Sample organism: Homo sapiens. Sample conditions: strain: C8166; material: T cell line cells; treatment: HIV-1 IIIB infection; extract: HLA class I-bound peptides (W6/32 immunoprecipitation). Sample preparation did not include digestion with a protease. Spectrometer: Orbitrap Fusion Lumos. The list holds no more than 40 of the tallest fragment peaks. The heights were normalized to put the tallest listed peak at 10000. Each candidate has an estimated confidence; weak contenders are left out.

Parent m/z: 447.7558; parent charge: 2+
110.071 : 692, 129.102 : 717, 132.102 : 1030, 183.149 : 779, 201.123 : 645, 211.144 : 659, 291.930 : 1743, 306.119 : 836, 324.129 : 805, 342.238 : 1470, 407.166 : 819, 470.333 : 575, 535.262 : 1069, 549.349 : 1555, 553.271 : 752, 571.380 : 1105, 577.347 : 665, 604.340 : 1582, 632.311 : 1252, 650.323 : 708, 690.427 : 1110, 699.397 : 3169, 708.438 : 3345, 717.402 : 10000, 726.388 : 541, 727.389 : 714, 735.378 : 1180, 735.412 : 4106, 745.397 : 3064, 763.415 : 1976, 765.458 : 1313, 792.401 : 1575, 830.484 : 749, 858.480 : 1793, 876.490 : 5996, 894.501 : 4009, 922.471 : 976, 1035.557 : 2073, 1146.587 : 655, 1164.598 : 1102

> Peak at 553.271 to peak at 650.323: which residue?
The gap comes to 97.052. The residue that fits is proline (P), residue mass 97.053.

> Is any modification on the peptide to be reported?
Modifications to report: none.

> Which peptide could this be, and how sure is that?
EGHTKPIL (confidence 0.99)

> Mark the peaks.
H immonium = 110.071; y1 = 132.102; b3-H2O = 306.119; b3 = 324.129; y3 = 342.238; b4-H2O = 407.166; y4 = 470.333; b5-H2O = 535.262; b5 = 553.271; y5 = 571.380; b6-H2O = 632.311; b6 = 650.323; y6-H2O = 690.427; y6 = 708.438; a7 = 735.412; b7-H2O = 745.397; b7 = 763.415; y7 = 765.458; precursor = 894.501

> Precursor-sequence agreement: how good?
The computed m/z is 447.7558; the error is therefore 0.0 ppm.

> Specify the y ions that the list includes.
y1, y3, y4, y5, y6 and y7.

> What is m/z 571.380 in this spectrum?
m/z 571.380: y5, the last 5 residues (TKPIL), charge 1+.